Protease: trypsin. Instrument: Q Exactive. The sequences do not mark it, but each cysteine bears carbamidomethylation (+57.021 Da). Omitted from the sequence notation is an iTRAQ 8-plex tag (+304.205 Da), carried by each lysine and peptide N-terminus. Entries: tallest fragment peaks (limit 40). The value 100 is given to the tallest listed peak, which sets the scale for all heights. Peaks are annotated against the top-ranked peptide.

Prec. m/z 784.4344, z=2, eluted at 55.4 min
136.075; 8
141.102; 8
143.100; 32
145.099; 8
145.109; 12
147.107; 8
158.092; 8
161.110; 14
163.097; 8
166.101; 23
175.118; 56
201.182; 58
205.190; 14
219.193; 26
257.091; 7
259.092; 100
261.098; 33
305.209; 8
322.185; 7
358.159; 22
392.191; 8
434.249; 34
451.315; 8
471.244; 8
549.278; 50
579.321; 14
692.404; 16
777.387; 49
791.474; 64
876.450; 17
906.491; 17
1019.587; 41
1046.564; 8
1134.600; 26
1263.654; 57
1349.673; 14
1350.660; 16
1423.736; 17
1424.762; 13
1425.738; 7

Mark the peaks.
175.118,y1
322.185,y2
579.321,y5
692.404,y6
791.474,y7
906.491,y8
1019.587,y9
1134.600,y10
434.249,b1
549.278,b2
777.387,b4
876.450,b5
1046.564,b7
158.092,y1-NH3
392.191,y3-NH3
305.209,cleaved tag

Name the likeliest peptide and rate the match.
EDLDVLGLSFR [high]